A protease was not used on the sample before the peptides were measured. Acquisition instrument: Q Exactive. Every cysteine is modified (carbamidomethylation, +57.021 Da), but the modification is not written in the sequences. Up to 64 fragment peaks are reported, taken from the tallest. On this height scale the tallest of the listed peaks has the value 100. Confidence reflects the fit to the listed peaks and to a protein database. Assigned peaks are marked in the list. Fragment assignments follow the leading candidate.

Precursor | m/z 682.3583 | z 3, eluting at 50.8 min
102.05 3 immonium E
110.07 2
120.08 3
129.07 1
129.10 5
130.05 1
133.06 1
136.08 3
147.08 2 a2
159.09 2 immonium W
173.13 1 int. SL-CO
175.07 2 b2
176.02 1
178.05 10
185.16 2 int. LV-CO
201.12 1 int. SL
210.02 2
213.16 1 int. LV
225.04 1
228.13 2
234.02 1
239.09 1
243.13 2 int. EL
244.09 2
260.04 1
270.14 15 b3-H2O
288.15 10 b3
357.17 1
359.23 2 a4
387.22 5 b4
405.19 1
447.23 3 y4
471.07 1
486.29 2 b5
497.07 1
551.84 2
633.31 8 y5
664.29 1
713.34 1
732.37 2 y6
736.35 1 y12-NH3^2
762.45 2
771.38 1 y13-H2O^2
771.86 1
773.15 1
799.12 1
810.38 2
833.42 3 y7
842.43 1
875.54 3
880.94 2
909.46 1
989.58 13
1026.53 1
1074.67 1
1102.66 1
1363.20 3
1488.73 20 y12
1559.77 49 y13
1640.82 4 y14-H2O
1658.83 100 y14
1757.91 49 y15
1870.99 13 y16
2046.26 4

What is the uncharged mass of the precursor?
2044.053 Da, calculated as (m/z − 1.00728) × 3.

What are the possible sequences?
SSLVVAPRCELTVWSRQG 99%